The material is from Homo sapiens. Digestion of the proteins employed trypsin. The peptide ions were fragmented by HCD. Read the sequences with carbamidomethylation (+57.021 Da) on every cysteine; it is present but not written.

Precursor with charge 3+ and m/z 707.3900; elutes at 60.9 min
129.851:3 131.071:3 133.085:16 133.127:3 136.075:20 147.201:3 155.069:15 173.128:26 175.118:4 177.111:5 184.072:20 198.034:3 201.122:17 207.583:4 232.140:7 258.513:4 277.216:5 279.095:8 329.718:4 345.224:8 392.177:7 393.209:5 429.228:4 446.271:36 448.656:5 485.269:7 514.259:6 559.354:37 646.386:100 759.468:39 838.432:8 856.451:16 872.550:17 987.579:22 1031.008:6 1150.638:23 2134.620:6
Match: TVSLQNAAAIYDLLSITLGR isolated at M+1 (confidence 90%)
PTMs: none; Monoisotopic mass: 2118.1685 Da; Cleavages seen: 12 of 19; Organism: Homo sapiens; Measured neutral mass: 2119.148 Da (M+1 peak); Order not shown by the fragments: T1-V2, S3-A9
Peak annotations:
129.851 3 n/a
131.071 3 n/a
133.085 16 n/a
133.127 3 n/a
136.075 20 imm(Y)
147.201 3 n/a
155.069 15 n/a
173.128 26 a2
175.118 4 y1
177.111 5 n/a
184.072 20 n/a
198.034 3 n/a
201.122 17 b2
207.583 4 n/a
232.140 7 y2
258.513 4 n/a
277.216 5 n/a
279.095 8 int(YD)
329.718 4 n/a
345.224 8 y3
392.177 7 int(IYD)
393.209 5 n/a
429.228 4 n/a
446.271 36 y4
448.656 5 n/a
485.269 7 n/a
514.259 6 n/a
559.354 37 y5
646.386 100 y6
759.468 39 y7
838.432 8 b9-H2O
856.451 16 b9
872.550 17 y8
987.579 22 y9
1031.008 6 n/a
1150.638 23 y10
2134.620 6 n/a